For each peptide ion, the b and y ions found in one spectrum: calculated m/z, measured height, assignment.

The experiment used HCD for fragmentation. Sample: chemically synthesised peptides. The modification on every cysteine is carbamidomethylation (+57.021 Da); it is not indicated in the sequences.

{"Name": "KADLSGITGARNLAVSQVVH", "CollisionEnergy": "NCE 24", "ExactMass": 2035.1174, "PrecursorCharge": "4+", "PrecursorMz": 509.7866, "mzs": [156.0768, 241.6397, 255.1452, 285.1557, 315.1663, 334.6899, 343.1976, 354.2136, 393.7214, 395.5509, 428.2504, 433.2456, 451.2529, 456.9247, 482.2722, 488.9476, 515.2824, 518.9581, 561.8226, 569.3042, 572.3038, 592.8228, 597.3411, 625.8518, 649.3647, 668.3726, 676.3757, 684.8834, 685.3879, 734.4175, 739.4097, 761.4285, 777.9335, 786.4356, 841.9628], "intensities": [0.12, 0.02, 0.08, 0.17, 0.04, 0.13, 0.06, 0.10, 0.17, 0.03, 0.02, 0.08, 0.12, 0.11, 0.10, 0.01, 0.02, 0.04, 0.01, 0.65, 0.41, 0.33, 0.05, 0.43, 0.44, 0.40, 0.78, 1.00, 0.98, 0.26, 0.03, 0.01, 0.02, 0.01, 0.01], "label": ["y1", "y4^2+", "y2", "y5^2+", "b3", "y6^2+", "b7^2+", "y3", "b8^2+", "b12^3+", "b4", "b13^3+", "y13^3+", "b14^3+", "y4", "y14^3+", "b5", "b16^3+", "y10^2+", "y5", "b6", "b12^2+", "y11^2+", "y12^2+", "b13^2+", "y6", "y13^2+", "b14^2+", "b7", "b15^2+", "y7", "y15^2+", "b16^2+", "b8", "b17^2+"]}

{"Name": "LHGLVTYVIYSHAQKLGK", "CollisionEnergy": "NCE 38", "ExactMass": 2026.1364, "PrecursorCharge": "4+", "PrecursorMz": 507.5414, "mzs": [147.1128, 159.1128, 204.1343, 251.1503, 308.1717, 317.2183, 391.2376, 421.2558, 434.7536, 445.3133, 516.2853, 520.3242, 572.8273, 621.3719, 622.3615, 644.4090, 781.4679, 784.4352, 868.4999, 883.5036, 1031.5632], "intensities": [0.42, 0.05, 0.64, 0.78, 1.00, 0.31, 0.57, 0.50, 0.55, 0.18, 0.69, 0.45, 0.42, 0.37, 0.32, 0.69, 0.27, 0.33, 0.46, 0.13, 0.24], "label": ["y1", "y3^2+", "y2", "b2", "b3", "y3", "y7^2+", "b4", "y8^2+", "y4", "y9^2+", "b5", "y10^2+", "b6", "y11^2+", "y6", "y7", "b7", "y8", "b8", "y9"]}

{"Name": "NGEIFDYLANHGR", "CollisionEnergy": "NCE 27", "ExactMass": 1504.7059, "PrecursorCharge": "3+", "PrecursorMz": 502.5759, "mzs": [172.0717, 175.1190, 185.1033, 232.1404, 242.1248, 277.6433, 301.1143, 334.1854, 369.1993, 414.1983, 415.7170, 473.2305, 483.2422, 546.7647, 554.2794, 603.3067, 667.3634, 667.8280, 676.2937, 696.3387, 830.4268, 945.4537, 1092.5221, 1205.6062], "intensities": [0.19, 0.01, 0.01, 0.04, 0.01, 0.03, 0.27, 0.04, 0.05, 0.03, 0.22, 0.33, 0.13, 1.00, 0.31, 0.56, 0.15, 0.13, 0.01, 0.20, 0.08, 0.11, 0.05, 0.01], "label": ["b2", "y1", "y3^2+", "y2", "y4^2+", "y5^2+", "b3", "y6^2+", "y3", "b4", "y7^2+", "y8^2+", "y4", "y9^2+", "y5", "y10^2+", "y6", "y11^2+", "b6", "y12^2+", "y7", "y8", "y9", "y10"]}

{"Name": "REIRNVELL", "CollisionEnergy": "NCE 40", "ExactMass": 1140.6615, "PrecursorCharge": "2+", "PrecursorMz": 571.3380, "mzs": [132.1019, 245.1860, 278.1717, 286.1510, 335.1932, 384.7274, 399.2350, 449.2487, 505.7907, 555.3362, 669.3791, 743.4410, 856.5251, 897.4901, 985.5677], "intensities": [0.22, 0.18, 0.31, 0.14, 0.33, 0.08, 0.13, 1.00, 0.18, 0.05, 0.02, 0.15, 0.23, 0.03, 0.16], "label": ["y1", "y2", "b4^2+", "b2", "b5^2+", "b6^2+", "b3", "b7^2+", "b8^2+", "b4", "b5", "y6", "y7", "b7", "y8"]}

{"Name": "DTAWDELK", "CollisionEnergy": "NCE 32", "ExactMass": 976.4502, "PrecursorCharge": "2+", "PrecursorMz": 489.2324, "mzs": [147.1128, 217.0819, 260.1969, 389.2395, 504.2664, 690.3457, 761.3828], "intensities": [0.95, 0.40, 0.33, 0.14, 0.57, 0.82, 1.00], "label": ["y1", "b2", "y2", "y3", "y4", "y5", "y6"]}

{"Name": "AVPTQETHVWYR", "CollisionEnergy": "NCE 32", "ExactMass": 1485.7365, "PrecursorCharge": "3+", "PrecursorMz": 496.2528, "mzs": [171.1128, 175.1190, 312.1686, 338.1823, 380.6981, 431.2219, 495.7432, 524.2616, 559.7725, 610.2964, 623.3300, 658.8228, 760.3889, 861.4366, 990.4792, 1118.5377, 1219.5854], "intensities": [0.49, 0.11, 0.03, 0.15, 0.06, 0.15, 0.08, 0.52, 0.25, 1.00, 0.41, 0.90, 0.27, 0.27, 0.29, 0.17, 0.12], "label": ["b2", "y1", "y4^2+", "y2", "y5^2+", "y6^2+", "y7^2+", "y3", "y8^2+", "y9^2+", "y4", "y10^2+", "y5", "y6", "y7", "y8", "y9"]}

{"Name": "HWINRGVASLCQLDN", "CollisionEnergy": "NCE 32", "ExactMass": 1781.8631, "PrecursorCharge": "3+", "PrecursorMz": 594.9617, "mzs": [133.0608, 248.0877, 324.1455, 361.1718, 432.2354, 467.7539, 511.2700, 567.8120, 647.8273, 711.8566, 825.9121, 863.4635, 1021.5327, 1134.6167], "intensities": [0.83, 0.55, 0.44, 0.06, 0.05, 0.21, 1.00, 0.73, 0.50, 0.71, 0.21, 0.06, 0.07, 0.08], "label": ["y1", "y2", "b2", "y3", "b7^2+", "b8^2+", "b9^2+", "b10^2+", "b11^2+", "b12^2+", "b14^2+", "b7", "b9", "b10"]}

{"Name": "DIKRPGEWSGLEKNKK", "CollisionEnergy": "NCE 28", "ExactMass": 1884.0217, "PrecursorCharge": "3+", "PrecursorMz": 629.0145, "mzs": [147.1128, 229.1183, 275.2078, 380.2398, 389.2507, 408.7505, 452.2665, 491.7589, 513.3143, 517.3456, 535.2749, 545.3062, 563.7856, 646.3882, 686.8646, 748.8964, 759.4723, 764.9152, 796.4312, 805.9179, 816.4938, 828.9626, 869.9654, 903.5258], "intensities": [0.21, 0.57, 0.08, 0.03, 0.03, 0.03, 0.07, 0.04, 0.03, 0.04, 0.10, 0.08, 0.06, 0.08, 0.06, 0.05, 0.03, 0.09, 0.08, 0.07, 0.10, 1.00, 0.19, 0.10], "label": ["y1", "b2", "y2", "y6^2+", "y3", "y7^2+", "y8^2+", "b8^2+", "b4", "y4", "b9^2+", "y9^2+", "b10^2+", "y5", "y12^2+", "b13^2+", "y6", "y13^2+", "b7", "b14^2+", "y7", "y14^2+", "b15^2+", "y8"]}

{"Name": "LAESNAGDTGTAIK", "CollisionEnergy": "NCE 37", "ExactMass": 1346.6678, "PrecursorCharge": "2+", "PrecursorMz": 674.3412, "mzs": [147.1128, 185.1284, 260.1969, 314.1711, 331.2340, 401.2031, 432.2816, 489.3031, 586.2831, 590.3508, 705.3777, 762.3992, 833.4363, 947.4792, 1034.5112, 1163.5538, 1234.5909], "intensities": [0.26, 1.00, 0.23, 0.15, 0.22, 0.05, 0.14, 0.23, 0.03, 0.58, 0.18, 0.74, 0.40, 0.21, 0.30, 0.12, 0.07], "label": ["y1", "b2", "y2", "b3", "y3", "b4", "y4", "y5", "b6", "y6", "y7", "y8", "y9", "y10", "y11", "y12", "y13"]}

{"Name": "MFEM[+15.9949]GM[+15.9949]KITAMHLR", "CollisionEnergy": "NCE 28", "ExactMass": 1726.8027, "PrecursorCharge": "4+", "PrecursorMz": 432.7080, "mzs": [175.1190, 213.1346, 279.1162, 288.2030, 391.8792, 425.2619, 440.8910, 483.9052, 485.2867, 532.9280, 556.3024, 558.8044, 587.3152, 627.3395, 660.8329, 725.3542, 728.3872, 841.4713], "intensities": [0.58, 0.18, 0.10, 0.26, 0.05, 0.44, 0.14, 0.16, 0.07, 1.00, 0.14, 0.11, 0.72, 0.21, 0.78, 0.27, 0.15, 0.07], "label": ["y1", "y3^2+", "b2", "y2", "y10^3+", "y3", "y11^3+", "y12^3+", "y8^2+", "y13^3+", "y4", "y9^2+", "y10^2+", "y5", "y11^2+", "y12^2+", "y6", "y7"]}

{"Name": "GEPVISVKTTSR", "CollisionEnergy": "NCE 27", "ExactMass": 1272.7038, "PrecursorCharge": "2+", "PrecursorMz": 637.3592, "mzs": [175.1190, 187.0713, 262.1510, 284.1241, 346.2085, 363.1987, 383.1925, 389.7245, 446.2665, 464.2463, 495.8008, 496.2766, 544.3271, 583.3086, 592.3413, 608.8484, 682.3770, 691.4097, 778.4418, 810.4720, 891.5258, 911.5197, 990.5942, 1012.5673, 1087.6470, 1099.5994], "intensities": [0.01, 0.03, 0.01, 0.04, 0.01, 0.01, 0.06, 0.01, 0.08, 0.04, 0.01, 0.05, 1.00, 0.01, 0.07, 0.01, 0.01, 0.05, 0.19, 0.01, 0.12, 0.01, 0.03, 0.01, 0.05, 0.01], "label": ["y1", "b2", "y2", "b3", "y6^2+", "y3", "b4", "y7^2+", "y8^2+", "y4", "y9^2+", "b5", "y10^2+", "b6", "y5", "y11^2+", "b7", "y6", "y7", "b8", "y8", "b9", "y9", "b10", "y10", "b11"]}

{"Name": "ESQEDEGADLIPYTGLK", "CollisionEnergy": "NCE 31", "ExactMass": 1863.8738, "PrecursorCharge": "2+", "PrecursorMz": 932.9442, "mzs": [147.1128, 217.0819, 317.2183, 345.1405, 418.2660, 474.1831, 581.3293, 589.2100, 678.3821, 791.4662, 904.5502, 1019.5771, 1090.6143, 1147.6357, 1276.6783, 1391.7053], "intensities": [0.08, 0.02, 0.06, 0.06, 0.11, 0.03, 0.03, 0.03, 1.00, 0.09, 0.04, 0.12, 0.04, 0.14, 0.06, 0.06], "label": ["y1", "b2", "y3", "b3", "y4", "b4", "y5", "b5", "y6", "y7", "y8", "y9", "y10", "y11", "y12", "y13"]}

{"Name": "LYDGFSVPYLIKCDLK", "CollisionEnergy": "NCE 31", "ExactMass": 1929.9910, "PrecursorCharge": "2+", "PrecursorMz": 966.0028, "mzs": [147.1128, 260.1969, 277.1547, 392.1816, 449.2031, 535.2545, 575.3204, 596.2715, 624.8547, 663.3494, 668.3707, 683.3035, 741.9049, 770.4156, 776.4335, 782.3719, 827.9291, 889.5176, 909.4608, 1052.5809, 1149.6337, 1248.7020, 1335.7341, 1482.8025, 1539.8240, 1654.8510, 1671.8087], "intensities": [0.06, 0.10, 0.08, 0.08, 0.04, 0.16, 0.07, 0.03, 0.02, 0.25, 0.01, 0.04, 0.01, 0.02, 0.13, 0.02, 0.02, 0.08, 0.01, 0.05, 1.00, 0.11, 0.18, 0.02, 0.03, 0.05, 0.02], "label": ["y1", "y2", "b2", "b3", "b4", "y4", "y9^2+", "b5", "y10^2+", "y5", "y11^2+", "b6", "y12^2+", "y13^2+", "y6", "b7", "y14^2+", "y7", "y15^2+", "y8", "y9", "y10", "y11", "y12", "y13", "y14", "b14"]}

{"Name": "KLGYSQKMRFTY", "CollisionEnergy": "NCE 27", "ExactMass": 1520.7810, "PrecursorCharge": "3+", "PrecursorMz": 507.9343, "mzs": [182.0812, 242.1863, 283.1288, 299.2078, 359.1731, 423.2206, 462.2711, 468.7522, 487.2498, 530.7659, 549.3031, 586.2984, 612.2975, 620.3370, 640.8082, 670.8608, 677.3617, 697.3503, 717.3389, 805.4567, 845.4338, 973.4924, 1060.5244], "intensities": [0.19, 0.03, 0.08, 0.01, 0.01, 0.06, 0.03, 0.01, 0.04, 0.06, 0.04, 0.09, 0.06, 0.03, 0.84, 0.13, 0.06, 1.00, 0.30, 0.01, 0.11, 0.02, 0.03], "label": ["y1", "b2", "y2", "b3", "y5^2+", "y6^2+", "b4", "b8^2+", "y7^2+", "y8^2+", "b5", "y4", "y9^2+", "b10^2+", "y10^2+", "b11^2+", "b6", "y11^2+", "y5", "b7", "y6", "y7", "y8"]}